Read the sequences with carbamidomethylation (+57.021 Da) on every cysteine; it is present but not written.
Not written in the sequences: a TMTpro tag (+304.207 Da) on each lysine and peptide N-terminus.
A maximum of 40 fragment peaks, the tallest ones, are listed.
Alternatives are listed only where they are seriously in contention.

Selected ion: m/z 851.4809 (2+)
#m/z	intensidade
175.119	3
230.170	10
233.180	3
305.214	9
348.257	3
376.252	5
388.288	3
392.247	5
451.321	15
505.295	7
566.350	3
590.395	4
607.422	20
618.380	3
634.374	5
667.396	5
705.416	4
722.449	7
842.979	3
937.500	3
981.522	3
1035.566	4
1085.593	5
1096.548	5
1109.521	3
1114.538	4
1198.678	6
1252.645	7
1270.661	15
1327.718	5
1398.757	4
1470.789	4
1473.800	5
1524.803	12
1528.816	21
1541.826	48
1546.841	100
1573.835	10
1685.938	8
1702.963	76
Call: SLESTNVTDK
Assignment confidence: fairly high, 90%
Lower-ranked matches: none
PTMs: only the fixed ones
Molecular formula: C60[13C]14H126N14[15N]4O26
Monoisotopic mass: 1700.9442 Da
Precursor mass error: +1.8 ppm
Explained intensity: 10%
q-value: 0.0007
Protein match: Cysteine and glycine-rich protein 3 (CSRP3, P50461)
Residues: 153-162
Protein's organism: Homo sapiens
What each peak is: 305.214 = cleaved tag, 392.247 = b1, 451.321 = y1, 566.350 = y2, 634.374 = b3, 667.396 = y3, 1035.566 = b7

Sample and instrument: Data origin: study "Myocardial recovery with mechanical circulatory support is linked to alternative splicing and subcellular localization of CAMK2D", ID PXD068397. Organism(s): Homo sapiens. The study seeks molecular signatures of myocardial recovery (reverse remodeling) after left ventricular assist device support in heart failure. Paired pre- and post-LVAD myocardial samples from responders and non-responders, plus non-failing control hearts, were profiled by RNA-seq and TMT proteomics and phosphoproteomics, with follow-up in rodent cardiomyocytes and engineered heart tissues. The peptides result from digestion with trypsin. Spectra from Q Exactive HF-X. Where isotope peaks gave a fragment's charge, it was converted to its singly charged m/z.